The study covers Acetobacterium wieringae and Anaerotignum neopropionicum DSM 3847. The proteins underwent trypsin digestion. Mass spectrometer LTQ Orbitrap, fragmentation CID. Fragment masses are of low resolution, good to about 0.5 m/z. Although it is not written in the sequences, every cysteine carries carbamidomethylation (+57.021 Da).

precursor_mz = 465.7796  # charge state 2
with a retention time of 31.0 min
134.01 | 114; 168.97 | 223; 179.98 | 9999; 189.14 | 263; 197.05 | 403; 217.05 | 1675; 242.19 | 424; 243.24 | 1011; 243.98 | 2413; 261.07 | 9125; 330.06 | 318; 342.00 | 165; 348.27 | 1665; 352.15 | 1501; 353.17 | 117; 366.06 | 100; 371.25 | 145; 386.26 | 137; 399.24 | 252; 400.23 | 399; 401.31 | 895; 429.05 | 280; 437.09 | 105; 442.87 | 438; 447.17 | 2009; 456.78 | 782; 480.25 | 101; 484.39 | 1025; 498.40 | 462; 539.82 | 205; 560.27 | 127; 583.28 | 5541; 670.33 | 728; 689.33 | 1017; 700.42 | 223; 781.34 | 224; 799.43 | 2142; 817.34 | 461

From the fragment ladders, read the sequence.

The neutral mass of the precursor (m/z 465.7796, 2+) is 929.545 Da.

y ions: C-terminus first, starting mass water plus a proton (19.018):
y2 261.07: +242.05 = perhaps E + L/I, or K/Q + N (order unknown)
y3 348.27: +87.20 = S
y4 447.17: +98.90 = V
y6 689.33: +242.16 = perhaps E + L/I, or K/Q + N (order unknown)
y7 817.34: +128.01 = K/Q
Step from the final y ion to the whole peptide (MH+): 113.21 = L/I

b-ion ladder, read starting at the N-terminus, from a single proton (1.007):
b2 242.19: +241.18 = perhaps K/Q + L/I (order unknown)
b4 484.39: +242.20 = perhaps E + L/I, or K/Q + N (order unknown)
b5 583.28: +98.89 = V
b6 670.33: +87.05 = S
b7 799.43: +129.10 = E
From the end of the b ladder to the whole peptide (MH+, less water): 113.11 = L/I

So far the sequence reads L(K/Q){242.20}VSEL, with masses in place of the unread parts. Mass does not tell L from I, so L stands for either.

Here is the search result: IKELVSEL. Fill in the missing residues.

EL weighs 242.127, for the gap of 242.20.
Peptide mass: 929.543 Da (calculated).

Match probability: 99%
Explained peaks:
ion	m/z
b2	242.19
y2	261.07
y3-H2O	330.06
y3	348.27
y4	447.17
precursor-H2O++	456.78
b4	484.39
b5	583.28
b6	670.33
y6	689.33
b7-H2O	781.34
b7	799.43
y7	817.34